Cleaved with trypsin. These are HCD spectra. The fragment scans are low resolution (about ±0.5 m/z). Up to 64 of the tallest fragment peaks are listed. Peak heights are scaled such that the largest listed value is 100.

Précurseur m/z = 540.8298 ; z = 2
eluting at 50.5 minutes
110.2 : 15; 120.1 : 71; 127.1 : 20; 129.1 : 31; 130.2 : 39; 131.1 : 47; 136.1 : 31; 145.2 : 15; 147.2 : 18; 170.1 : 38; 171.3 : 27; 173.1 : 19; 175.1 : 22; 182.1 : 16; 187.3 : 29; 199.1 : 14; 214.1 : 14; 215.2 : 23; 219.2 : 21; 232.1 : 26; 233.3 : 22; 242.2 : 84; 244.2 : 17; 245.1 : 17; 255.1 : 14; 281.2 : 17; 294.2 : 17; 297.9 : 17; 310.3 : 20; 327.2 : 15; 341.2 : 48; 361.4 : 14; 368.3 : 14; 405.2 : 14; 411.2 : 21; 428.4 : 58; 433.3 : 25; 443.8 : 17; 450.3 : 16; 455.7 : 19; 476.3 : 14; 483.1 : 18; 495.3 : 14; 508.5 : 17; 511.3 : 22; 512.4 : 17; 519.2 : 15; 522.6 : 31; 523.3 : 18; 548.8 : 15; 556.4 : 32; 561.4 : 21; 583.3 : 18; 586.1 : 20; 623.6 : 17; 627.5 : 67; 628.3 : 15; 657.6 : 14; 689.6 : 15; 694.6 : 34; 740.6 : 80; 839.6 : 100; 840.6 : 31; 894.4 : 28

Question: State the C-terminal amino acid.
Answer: The residue is arginine (R).

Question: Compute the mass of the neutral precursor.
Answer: A neutral mass of 1079.645 Da follows from (m/z − 1.00728) × 2.

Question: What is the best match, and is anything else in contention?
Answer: LQVLAQPVGR (99%)

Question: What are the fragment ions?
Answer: 175.1: y1; 215.2: y2-NH3; 232.1: y2; 242.2: b2; 341.2: b3; 428.4: y4; 508.5: b5-NH3; 556.4: y5; 627.5: y6; 628.3: y6 isotope; 740.6: y7; 839.6: y8; 840.6: y8 isotope

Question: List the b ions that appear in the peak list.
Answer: b2 and b3.

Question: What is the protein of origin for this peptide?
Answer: Phospholipid/glycerol acyltransferase domain-containing protein (DR_2587, Q9RRA7), residues 202 to 211.

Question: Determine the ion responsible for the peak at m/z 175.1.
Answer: Peak at m/z 175.1, assigned y1: the last residue (R), charge 1+.